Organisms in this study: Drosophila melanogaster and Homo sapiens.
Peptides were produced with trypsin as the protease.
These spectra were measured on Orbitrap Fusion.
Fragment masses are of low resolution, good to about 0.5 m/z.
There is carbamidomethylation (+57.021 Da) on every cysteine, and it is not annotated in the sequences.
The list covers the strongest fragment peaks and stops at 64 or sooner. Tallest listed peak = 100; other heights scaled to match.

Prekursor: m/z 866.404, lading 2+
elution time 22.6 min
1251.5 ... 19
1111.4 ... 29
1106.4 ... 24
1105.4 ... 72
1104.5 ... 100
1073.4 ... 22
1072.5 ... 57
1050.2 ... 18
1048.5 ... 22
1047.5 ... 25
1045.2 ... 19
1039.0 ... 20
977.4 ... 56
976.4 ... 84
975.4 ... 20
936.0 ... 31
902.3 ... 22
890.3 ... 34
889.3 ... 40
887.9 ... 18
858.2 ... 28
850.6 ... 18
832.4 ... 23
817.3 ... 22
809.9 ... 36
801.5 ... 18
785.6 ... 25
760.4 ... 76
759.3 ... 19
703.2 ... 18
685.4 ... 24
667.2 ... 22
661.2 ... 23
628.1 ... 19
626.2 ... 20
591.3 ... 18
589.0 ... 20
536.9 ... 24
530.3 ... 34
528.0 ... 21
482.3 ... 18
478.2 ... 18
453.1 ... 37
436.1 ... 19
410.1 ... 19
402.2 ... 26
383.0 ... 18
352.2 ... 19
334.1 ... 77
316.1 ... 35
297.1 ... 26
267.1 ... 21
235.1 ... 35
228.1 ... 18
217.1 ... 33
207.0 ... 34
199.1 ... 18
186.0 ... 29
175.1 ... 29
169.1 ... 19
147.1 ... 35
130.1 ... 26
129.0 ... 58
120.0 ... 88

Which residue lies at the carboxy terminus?
Lysine, K.

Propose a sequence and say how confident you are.
MSDFFGASGSNTGAGVVK 99%

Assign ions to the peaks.
147.1 (y1), 402.2 (y4), 530.3 (y6), 832.4 (y9), 889.3 (y10), 976.4 (y11), 1047.5 (y12), 1104.5 (y13), 1251.5 (y14), 626.2 (y14²⁺), 334.1 (b3), 628.1 (b5), 129.0 (y1-H2O), 228.1 (y2-H2O), 316.1 (b3-H2O), 667.2 (b6-H2O), 120.0 (immonium F), 977.4 (y11 iso1), 1105.4 (y13 iso1)

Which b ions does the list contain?
b3 and b5.

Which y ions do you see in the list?
y1, y4, y6, y9, y10, y11, y12, y13 and y14.

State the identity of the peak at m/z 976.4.
m/z 976.4: y11, the last 11 residues (SGSNTGAGVVK), charge 1+.